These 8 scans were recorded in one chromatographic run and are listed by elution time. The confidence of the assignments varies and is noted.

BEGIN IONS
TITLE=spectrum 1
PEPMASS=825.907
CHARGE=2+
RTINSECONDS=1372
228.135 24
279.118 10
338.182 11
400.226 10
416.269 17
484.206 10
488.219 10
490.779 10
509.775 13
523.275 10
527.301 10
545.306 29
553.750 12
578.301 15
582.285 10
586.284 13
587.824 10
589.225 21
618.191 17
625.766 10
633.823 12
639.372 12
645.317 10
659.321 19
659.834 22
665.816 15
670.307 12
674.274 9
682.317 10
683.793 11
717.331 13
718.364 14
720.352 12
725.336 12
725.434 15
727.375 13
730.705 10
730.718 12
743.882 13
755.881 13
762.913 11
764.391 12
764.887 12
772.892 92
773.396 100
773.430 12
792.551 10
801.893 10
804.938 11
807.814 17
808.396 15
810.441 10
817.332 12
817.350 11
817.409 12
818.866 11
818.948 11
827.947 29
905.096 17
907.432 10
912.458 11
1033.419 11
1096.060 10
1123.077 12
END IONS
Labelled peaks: 545.306 is y4, 416.269 is y3, 727.375 is b6, 817.409 is p-NH3^2, 725.336 is y11-NH3^2, 553.750 is b9^2, 527.301 is y4-H2O, 907.432 is y7-NH3, 682.317 is b11^2
Rank 1: AIQREESYEEQIR, 25% / ALQREESYEEQIR, 25%

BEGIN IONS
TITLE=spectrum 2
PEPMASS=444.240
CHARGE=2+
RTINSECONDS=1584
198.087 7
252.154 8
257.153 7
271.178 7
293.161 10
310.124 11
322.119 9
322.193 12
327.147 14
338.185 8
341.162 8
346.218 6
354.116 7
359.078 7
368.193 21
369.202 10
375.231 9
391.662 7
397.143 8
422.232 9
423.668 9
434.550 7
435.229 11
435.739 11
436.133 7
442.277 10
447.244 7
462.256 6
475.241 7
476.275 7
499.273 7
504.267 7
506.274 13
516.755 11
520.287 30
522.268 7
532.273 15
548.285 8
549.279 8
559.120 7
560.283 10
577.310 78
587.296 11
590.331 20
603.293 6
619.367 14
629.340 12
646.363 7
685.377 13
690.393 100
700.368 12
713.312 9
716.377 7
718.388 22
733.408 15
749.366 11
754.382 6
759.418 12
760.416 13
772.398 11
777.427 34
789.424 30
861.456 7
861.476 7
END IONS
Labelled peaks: 690.393 is y6, 577.310 is y5, 520.287 is y4, 368.193 is b4, 759.418 is y7, 293.161 is b3-H2O, 560.283 is y5-NH3, 548.285 is b6-H2O, 198.087 is b2
Rank 1: QS[-18.0106]LGPTFR, 80%

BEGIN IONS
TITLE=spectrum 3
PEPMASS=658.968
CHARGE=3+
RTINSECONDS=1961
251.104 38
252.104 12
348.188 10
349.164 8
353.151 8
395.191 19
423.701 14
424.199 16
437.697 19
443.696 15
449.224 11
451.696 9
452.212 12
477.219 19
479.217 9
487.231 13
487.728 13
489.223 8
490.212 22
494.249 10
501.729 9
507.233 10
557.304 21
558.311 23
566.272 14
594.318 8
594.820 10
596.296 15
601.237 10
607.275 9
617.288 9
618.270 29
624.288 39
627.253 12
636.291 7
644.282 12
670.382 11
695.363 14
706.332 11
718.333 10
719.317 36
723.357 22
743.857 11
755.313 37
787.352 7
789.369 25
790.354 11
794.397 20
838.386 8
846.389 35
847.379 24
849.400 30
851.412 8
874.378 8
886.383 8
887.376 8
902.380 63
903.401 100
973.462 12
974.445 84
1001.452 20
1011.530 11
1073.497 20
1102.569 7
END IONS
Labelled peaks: 903.401 is y9, 974.445 is y10, 902.380 is b7, 624.288 is internal PNHQF, 251.104 is a2, 755.313 is b6, 846.389 is y8, 618.270 is y5-NH3, 789.369 is y7, 723.357 is internal PNHQFV, 490.212 is y4-NH3, 1001.452 is b8, 1073.497 is y11, 477.219 is internal PNHQ, 395.191 is y7^2, 443.696 is y9-NH3^2, 423.701 is y8^2, 566.272 is y16^3, 487.728 is y10^2, 627.253 is b5, 452.212 is y9^2, 718.333 is y6, 507.233 is y4, 617.288 is y5-H2O, 451.696 is b7^2, 479.217 is y10-NH3^2, 886.383 is y9-NH3, 489.223 is y4-H2O, 349.164 is internal PNH
Rank 1: DYPNHQFVAGGAT[-18.0106]QNSMR, 85%
Intensity explained: 61%

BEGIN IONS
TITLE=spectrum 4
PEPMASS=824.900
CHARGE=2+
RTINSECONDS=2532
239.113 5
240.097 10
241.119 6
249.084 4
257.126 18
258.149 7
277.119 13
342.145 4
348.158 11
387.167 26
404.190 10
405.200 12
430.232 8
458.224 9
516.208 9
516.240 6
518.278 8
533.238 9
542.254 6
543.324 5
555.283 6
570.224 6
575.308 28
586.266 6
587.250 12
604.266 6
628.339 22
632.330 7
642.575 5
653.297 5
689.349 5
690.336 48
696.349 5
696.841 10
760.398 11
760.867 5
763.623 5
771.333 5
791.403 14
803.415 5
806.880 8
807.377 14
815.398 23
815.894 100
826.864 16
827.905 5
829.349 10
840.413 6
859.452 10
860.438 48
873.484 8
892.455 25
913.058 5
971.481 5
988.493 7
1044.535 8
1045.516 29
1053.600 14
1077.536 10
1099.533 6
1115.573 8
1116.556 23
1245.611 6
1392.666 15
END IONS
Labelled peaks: 815.894 is p-H2O^2, 860.438 is y8, 690.336 is y6, 1045.516 is y10, 575.308 is y5, 387.167 is b3-NH3, 1116.556 is y11, 257.126 is b2, 1392.666 is y13, 277.119 is internal FE, 587.250 is b5-NH3, 405.200 is y3, 348.158 is internal FEA, 404.190 is b3, 240.097 is b2-NH3, 696.841 is y13^2, 829.349 is b8-NH3, 533.238 is b4, 516.208 is b4-NH3, 518.278 is y4, 988.493 is y9, 258.149 is y2-H2O, 1099.533 is y11-NH3, 604.266 is b5, 1245.611 is y12, 586.266 is b5-H2O, 239.113 is b2-H2O, 803.415 is y7, 760.867 is y14^2, 771.333 is b7-H2O, 971.481 is y9-NH3
Rank 1: QQFEAGQGLN[+0.9840]GLEEK, 98%
Intensity explained: 63%
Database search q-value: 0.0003

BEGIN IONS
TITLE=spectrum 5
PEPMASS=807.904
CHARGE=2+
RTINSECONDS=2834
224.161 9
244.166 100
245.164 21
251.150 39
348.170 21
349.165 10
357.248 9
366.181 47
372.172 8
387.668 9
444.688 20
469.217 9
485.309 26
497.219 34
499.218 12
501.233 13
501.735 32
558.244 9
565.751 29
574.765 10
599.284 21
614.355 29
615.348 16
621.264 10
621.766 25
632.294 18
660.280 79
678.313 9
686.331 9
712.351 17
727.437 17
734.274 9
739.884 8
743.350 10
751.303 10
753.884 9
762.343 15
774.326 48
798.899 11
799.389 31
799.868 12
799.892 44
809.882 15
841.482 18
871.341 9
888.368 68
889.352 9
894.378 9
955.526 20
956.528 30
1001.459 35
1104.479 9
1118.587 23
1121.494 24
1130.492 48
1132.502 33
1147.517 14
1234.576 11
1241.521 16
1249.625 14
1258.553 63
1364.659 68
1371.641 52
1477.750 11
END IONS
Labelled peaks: none made
Rank 1: no confident match

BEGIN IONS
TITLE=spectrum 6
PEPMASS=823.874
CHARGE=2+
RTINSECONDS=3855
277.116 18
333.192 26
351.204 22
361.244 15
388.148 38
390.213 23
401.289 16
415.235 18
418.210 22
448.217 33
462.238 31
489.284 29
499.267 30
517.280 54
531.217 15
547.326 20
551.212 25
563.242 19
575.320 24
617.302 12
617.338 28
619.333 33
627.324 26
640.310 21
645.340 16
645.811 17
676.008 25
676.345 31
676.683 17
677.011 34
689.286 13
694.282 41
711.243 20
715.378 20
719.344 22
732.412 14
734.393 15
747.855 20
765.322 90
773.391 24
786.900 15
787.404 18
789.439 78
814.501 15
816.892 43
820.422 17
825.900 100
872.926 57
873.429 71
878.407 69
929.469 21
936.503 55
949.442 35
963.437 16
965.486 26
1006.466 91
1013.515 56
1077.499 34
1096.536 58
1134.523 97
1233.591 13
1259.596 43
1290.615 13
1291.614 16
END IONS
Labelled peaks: none made
Rank 1: not identified

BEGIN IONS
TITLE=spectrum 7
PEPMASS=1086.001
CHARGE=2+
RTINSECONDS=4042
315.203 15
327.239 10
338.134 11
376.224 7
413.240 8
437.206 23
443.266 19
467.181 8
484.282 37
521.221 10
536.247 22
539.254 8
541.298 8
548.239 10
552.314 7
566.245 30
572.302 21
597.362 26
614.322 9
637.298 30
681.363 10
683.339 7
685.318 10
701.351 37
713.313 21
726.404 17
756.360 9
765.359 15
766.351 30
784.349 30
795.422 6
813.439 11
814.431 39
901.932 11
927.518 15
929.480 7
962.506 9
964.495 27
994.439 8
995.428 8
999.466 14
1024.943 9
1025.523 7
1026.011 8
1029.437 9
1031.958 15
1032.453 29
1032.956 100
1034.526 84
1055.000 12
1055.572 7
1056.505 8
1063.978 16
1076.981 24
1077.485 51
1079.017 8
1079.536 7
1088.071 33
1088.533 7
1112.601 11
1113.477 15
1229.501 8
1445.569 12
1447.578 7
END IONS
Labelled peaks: none made
Rank 1: no confident match

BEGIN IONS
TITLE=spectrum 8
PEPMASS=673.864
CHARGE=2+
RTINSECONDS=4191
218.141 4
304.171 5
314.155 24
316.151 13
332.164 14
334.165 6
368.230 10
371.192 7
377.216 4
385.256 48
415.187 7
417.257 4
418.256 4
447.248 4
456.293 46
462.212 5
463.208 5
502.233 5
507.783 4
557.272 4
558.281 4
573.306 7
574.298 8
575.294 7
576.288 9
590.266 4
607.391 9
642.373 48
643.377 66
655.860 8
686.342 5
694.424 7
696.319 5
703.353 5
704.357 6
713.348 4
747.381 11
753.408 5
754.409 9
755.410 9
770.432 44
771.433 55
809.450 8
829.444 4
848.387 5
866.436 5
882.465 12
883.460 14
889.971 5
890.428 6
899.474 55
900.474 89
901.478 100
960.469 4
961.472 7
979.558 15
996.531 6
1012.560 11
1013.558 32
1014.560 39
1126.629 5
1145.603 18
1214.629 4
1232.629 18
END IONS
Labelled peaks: 643.377 is y5 isotope, 771.433 is y6 isotope, 385.256 is y3, 642.373 is y5, 456.293 is y4, 770.432 is y6, 1232.629 is y10, 1145.603 is y9, 368.230 is y3-NH3, 754.409 is y6-NH3 isotope, 573.306 is y9^2, 961.472 is b8, 890.428 is b7, 704.357 is b6, 753.408 is y6-NH3, 686.342 is b6-H2O, 558.281 is b5-H2O, 1214.629 is y10-H2O
Rank 1: LSFIDQWAPIR with an M+1 precursor, 90%
Intensity explained: 40%
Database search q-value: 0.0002

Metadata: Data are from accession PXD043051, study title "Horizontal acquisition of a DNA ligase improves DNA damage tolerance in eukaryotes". Species sampled: Adineta vaga. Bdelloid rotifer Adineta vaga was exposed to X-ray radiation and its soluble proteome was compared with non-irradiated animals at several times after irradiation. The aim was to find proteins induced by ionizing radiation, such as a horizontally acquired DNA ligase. Recorded for this sample: material: whole animal soluble protein extract. Protease used: trypsin. Instrument: timsTOF Pro.